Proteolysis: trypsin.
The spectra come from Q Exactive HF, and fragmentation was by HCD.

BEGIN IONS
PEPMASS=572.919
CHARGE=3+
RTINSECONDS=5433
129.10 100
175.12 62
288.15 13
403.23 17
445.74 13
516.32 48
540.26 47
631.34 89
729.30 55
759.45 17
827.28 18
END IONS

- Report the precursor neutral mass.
  A neutral mass of 1715.735 Da follows from (m/z − 1.00728) × 3.

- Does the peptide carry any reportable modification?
  Yes, this peptide carries phosphorylation on S3.

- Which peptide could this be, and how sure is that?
  RMS(+79.97)QEDMKDILDR (confident, 99%)

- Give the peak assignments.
  y5 (631.34), y1 (175.12), b6-H3PO4 (729.30), y4 (516.32), precursor-H3PO4+++ (540.26), b6 (827.28), y3 (403.23), y6 (759.45), y7++ (445.74), b2 (288.15)

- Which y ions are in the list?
  y1, y3, y4, y5, y6 and y7.

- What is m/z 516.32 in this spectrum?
  m/z 516.32, ion y4, the last 4 residues (ILDR), charge 1+.

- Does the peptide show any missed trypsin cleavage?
  2: after R1 and K8.

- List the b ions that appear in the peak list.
  b2 and b6.